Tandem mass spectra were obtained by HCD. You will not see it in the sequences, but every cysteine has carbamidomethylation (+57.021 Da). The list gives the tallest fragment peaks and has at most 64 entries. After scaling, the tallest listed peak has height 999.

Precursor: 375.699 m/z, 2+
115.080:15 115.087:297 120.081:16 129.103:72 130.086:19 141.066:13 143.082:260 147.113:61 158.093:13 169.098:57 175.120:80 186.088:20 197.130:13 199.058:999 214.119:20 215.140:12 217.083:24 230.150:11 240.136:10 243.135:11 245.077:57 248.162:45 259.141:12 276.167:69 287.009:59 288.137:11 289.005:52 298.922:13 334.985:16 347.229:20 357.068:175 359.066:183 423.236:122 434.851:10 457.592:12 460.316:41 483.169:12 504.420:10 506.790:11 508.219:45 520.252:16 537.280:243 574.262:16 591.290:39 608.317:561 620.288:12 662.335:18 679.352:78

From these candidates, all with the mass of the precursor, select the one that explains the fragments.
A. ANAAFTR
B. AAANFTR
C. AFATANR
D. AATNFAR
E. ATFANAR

It is B, AAANFTR. Matched b and y ion counts: 5 for A, 8 for B, 2 for C, 4 for D and 2 for E.

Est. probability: 0.99
Assignments:
115.09 a2
120.08 imm(F)
143.08 b2
158.09 y1-17
175.12 y1
186.09 int(AN)
214.12 b3
259.14 y2-17
276.17 y2
423.24 y3
520.25 y4-17
537.28 y4
591.29 y5-17
608.32 y5
662.34 y6-17
679.35 y6